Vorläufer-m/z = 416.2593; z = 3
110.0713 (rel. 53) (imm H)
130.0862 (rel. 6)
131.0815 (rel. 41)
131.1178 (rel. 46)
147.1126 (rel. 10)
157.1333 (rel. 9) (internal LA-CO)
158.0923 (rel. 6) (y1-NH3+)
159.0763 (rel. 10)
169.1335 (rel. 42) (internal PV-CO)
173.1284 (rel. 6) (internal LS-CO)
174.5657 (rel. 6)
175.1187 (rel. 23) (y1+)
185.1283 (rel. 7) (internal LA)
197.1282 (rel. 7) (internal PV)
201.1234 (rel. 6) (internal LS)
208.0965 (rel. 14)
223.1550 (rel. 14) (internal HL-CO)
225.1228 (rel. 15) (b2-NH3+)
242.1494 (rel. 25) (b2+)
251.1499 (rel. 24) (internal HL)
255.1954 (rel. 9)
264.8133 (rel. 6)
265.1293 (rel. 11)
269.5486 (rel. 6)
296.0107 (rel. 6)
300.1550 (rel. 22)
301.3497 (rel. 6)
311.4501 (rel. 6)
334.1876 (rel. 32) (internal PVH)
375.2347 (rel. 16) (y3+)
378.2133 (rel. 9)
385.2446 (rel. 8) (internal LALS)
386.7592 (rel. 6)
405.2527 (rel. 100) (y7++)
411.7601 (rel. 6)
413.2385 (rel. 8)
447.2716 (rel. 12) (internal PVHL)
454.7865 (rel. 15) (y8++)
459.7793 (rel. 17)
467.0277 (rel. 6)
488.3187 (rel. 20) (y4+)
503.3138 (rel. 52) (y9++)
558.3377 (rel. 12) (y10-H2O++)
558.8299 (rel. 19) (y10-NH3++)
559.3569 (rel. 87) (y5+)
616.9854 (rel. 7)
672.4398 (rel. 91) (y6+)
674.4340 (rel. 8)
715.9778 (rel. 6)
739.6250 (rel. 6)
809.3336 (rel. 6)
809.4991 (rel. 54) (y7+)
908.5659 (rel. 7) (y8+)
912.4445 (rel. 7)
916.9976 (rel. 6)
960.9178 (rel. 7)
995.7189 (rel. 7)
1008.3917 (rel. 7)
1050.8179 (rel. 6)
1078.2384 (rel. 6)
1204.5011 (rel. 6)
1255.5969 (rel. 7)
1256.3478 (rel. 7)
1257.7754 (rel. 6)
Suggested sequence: LQPVHLALSLR
Match probability: 99%
Lower-ranked matches: nothing close
Chemical formula: C57H99N17O14
Calculated monoisotopic mass: 1245.7557 Da
Mass error: +0.3 ppm
Matched intensity: 68%
Bond coverage: 8 of 10
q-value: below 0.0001
Protein: Coatomer subunit alpha (CHLRE_13g565850v5, A0A2K3CZA0)
Location: 1116-1126
Protein's organism: Chlamydomonas reinhardtii
Precursor neutral mass: 1245.756 Da
Order not shown by the fragments: L1-Q2, S9-L10

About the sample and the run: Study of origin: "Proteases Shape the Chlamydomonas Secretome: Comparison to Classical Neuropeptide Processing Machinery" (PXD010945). Species: Chlamydomonas reinhardtii. Recorded for this sample: material: soluble secretome of mating gametes; extract: SDS-PAGE gel slice, tryptic digest. The proteins were cleaved with trypsin. The instrument used was Orbitrap Fusion.